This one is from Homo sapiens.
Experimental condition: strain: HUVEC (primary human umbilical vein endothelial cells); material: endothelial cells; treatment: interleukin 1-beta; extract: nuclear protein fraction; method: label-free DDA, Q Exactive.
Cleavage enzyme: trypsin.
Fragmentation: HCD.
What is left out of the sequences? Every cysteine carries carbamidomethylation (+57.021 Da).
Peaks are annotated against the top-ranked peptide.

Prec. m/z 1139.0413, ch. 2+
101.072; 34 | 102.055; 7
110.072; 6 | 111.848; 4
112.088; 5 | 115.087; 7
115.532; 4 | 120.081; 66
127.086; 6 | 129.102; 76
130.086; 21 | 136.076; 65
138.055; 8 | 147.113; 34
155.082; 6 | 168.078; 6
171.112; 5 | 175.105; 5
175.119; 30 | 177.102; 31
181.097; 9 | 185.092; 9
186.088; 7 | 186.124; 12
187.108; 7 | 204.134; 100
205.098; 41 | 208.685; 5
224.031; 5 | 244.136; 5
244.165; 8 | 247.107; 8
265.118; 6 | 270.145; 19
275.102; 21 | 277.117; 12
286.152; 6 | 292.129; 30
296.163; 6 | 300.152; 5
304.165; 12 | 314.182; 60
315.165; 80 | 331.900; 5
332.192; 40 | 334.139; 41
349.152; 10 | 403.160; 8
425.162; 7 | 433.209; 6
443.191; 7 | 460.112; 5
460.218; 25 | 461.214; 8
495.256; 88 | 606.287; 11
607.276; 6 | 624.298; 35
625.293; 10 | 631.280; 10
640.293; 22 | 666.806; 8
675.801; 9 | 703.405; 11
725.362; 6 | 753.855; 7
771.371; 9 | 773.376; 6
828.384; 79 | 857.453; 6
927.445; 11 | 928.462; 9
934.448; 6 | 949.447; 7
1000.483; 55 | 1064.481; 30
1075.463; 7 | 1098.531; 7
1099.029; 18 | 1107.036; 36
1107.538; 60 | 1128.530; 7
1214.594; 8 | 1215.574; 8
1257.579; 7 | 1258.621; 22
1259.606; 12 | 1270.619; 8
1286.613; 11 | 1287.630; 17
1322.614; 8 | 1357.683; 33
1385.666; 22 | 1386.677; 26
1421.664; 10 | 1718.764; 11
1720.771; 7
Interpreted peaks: y1+ = 147.113, y2+ = 204.134, y3+ = 332.192, y4+ = 495.256, y5+ = 624.298, y6+ = 771.371, y7+ = 828.384, y8+ = 927.445, b2+ = 205.098, b3+ = 304.165, b8+ = 949.447, b9+ = 1064.481, b11++ = 640.293, b12++ = 675.801, b14++ = 753.855, y1-H2O+ = 129.102, y1-NH3+ = 130.086, y2-H2O+ = 186.124, y2-NH3+ = 187.108, y3-H2O+ = 314.182, y3-NH3+ = 315.165, y5-H2O+ = 606.287, y5-NH3+ = 607.276, b3-H2O+ = 286.152, b9-CH4SO+ = 1000.483, b11-CH4SO+ = 1215.574, b11-H2O++ = 631.280, b12-CH4SO+ = 1286.613, b12-H2O++ = 666.806, a2+ = 177.102, parent-CH4SO++ = 1107.036, int AV = 171.112, int QG = 186.088, int FE = 277.117, int YQ = 292.129, int GFE = 334.139, int YQG = 349.152, int VGFE = 433.209, Imm-Q = 101.072, Imm-E = 102.055, Imm-R-NH3 = 112.088, Imm-F = 120.081, Imm-Y = 136.076, parent-CH4SO++ M+1 = 1107.538
Candidates:
1) FGVQM(ox)DRVDQSAVGFEYQGK	fairly confident, 90%
Calculated mass: 2276.0532 Da; Error: +6.5 ppm; Bond coverage: 13 of 19; From protein: Src substrate cortactin (CTTN, Q14247); Residues: 125-144